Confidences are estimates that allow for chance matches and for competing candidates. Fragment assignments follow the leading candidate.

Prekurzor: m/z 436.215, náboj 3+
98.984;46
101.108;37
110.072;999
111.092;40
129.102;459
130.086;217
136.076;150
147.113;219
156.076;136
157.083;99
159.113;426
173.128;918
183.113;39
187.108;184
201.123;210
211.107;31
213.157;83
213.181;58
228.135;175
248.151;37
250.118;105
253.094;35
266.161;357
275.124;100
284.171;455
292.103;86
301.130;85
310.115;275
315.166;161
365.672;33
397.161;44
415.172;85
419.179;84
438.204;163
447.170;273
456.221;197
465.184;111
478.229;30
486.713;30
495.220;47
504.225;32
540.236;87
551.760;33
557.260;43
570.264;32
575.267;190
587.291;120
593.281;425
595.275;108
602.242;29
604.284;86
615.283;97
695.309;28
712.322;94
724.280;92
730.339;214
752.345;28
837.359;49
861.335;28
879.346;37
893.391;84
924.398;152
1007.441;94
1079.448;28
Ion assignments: y1 +K = 147.113; y2 +H = 284.171; y4 +GD = 456.221; y5 +H = 593.281; y6 +H = 730.339; y6++ = 365.672; y7 +Y = 893.391; y8 +N = 1007.441; y8++ = 504.225; y10++ +SL = 604.284; b2 +VS = 187.108; y1-H2O = 129.102; y1-NH3 = 130.086; y2-H2O = 266.161; y4-H2O = 438.204; y5-H2O = 575.267; y6-H2O = 712.322; y8-H2O++ = 495.220; y9-H2O++ = 551.760; y10-H2O++ = 595.275; a2 = 159.113; int(SL-CO) = 173.128; int(SL-H2O) = 183.113; int(SL) = 201.123; int(LN) = 228.135; int(DH) = 253.094; int(HH) = 275.124; int(YH) = 301.130; int(HGD) = 310.115; int(SLN) = 315.166; int(NYH) = 415.172; int(HHGD) = 447.170; int(SLNY) = 478.229; K immonium = 101.108; H immonium = 110.072; Y immonium = 136.076
Proposed peptide: VSLNYHHGDHK
Confidence in the match: very high
Calculated mass: 1305.6214 Da; Cleavages seen: 9 of 10; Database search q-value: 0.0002; Protein match: Vitellogenin domain-containing protein (DPMN_192633, A0A9D4BFA6); Taxon: Dreissena polymorpha; Neutral mass: 1305.623 Da; Order not fixed by the main ion series: G8-D9

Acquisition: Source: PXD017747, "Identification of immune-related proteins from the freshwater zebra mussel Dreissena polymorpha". The material is from Dreissena polymorpha. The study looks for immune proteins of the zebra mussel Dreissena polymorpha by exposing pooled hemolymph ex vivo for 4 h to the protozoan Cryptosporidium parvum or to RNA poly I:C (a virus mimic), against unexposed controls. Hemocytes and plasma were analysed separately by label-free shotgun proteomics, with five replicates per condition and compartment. Protein digestion was performed with trypsin. What were the spectra measured on? Q Exactive HF.